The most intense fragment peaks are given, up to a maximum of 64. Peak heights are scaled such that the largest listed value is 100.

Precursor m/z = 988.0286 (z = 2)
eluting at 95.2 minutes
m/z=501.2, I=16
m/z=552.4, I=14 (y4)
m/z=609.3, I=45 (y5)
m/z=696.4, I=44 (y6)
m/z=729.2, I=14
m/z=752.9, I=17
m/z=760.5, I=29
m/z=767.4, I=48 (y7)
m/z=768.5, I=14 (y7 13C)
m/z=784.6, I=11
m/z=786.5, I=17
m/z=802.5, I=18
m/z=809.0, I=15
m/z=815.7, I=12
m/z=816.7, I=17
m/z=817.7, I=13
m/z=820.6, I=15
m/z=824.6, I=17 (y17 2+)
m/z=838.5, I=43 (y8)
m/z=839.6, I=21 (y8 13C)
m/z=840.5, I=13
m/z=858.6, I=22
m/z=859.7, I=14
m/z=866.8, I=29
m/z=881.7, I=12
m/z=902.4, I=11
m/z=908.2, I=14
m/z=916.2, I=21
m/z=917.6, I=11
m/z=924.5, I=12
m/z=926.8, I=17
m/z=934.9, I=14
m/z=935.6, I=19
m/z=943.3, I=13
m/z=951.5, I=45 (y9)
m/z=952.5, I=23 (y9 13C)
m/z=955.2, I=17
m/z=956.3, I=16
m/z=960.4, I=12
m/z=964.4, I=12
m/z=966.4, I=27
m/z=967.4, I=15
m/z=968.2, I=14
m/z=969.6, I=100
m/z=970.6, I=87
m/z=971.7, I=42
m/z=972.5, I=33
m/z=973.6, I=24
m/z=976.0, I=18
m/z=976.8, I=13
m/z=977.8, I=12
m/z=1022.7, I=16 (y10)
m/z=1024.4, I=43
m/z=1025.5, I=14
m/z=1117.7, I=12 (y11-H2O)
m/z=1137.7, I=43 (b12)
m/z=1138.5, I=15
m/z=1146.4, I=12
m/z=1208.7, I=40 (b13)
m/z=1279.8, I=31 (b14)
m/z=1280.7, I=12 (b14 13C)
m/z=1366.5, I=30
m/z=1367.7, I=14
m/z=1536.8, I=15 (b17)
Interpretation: (ac)-TLAPAAADSLAIAASGLTYR
Confidence: 0.99
Modifications: acetylation on the N-terminus; Molecular formula: C87H143N23O29; Calculated monoisotopic mass: 1974.0422 Da; Backbone bonds with an ion: 9 of 19; Source protein: PDZ/DHR/GLGF (Synpcc7942_1394, Q31NE5); Measured neutral mass: 1974.043 Da; Stretches of unproven order: T1-A3, P4-L10, T18-R20

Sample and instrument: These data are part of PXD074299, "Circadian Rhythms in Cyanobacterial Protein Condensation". The sample was taken from Synechococcus elongatus PCC 7942 = FACHB-805. Recorded for this sample: strain: PCC 7942; time: dawn; extract: insoluble pellet fraction. Digestion protease: trypsin. Instrument: Orbitrap Fusion Lumos, CID. MS2 resolution: low (0.5 m/z tolerance).